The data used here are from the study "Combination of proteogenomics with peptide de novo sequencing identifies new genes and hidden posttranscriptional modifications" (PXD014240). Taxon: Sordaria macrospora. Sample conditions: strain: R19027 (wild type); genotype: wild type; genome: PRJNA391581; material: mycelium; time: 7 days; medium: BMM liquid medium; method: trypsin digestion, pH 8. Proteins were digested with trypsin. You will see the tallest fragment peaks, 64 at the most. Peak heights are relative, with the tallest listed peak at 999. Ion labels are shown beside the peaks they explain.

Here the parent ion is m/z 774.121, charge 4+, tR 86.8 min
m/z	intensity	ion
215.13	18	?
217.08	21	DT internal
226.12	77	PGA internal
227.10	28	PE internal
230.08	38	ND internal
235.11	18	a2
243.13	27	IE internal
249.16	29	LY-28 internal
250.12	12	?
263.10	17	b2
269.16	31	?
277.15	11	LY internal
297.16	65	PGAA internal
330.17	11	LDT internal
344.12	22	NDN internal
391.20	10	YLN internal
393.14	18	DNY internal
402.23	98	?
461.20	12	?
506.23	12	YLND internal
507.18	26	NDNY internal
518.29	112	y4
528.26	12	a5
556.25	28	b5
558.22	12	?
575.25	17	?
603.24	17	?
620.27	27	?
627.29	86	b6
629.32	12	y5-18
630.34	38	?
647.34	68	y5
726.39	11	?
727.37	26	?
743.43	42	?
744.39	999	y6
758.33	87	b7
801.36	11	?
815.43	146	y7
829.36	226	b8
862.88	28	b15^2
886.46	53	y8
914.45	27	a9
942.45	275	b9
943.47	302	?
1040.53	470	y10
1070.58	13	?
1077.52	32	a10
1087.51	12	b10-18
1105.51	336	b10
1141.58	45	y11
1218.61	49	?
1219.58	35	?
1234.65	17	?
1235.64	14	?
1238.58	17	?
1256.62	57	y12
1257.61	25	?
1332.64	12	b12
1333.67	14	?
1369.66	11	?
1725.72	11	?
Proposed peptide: DFVGHAMALYLNDNYLDTPGAAPETIER
Match probability: 0.99
PTMs: none; Calculated mass: 3092.4550 Da; Protein match: Rab GDP dissociation inhibitor (SMACR_01701, A0A8S9A132); Protein positions: 193-220; Organism: Sordaria macrospora; Order not shown by the fragments: D1-F2, V3-H5, L11-N12, D13-Y15, P19-G20, T25-R28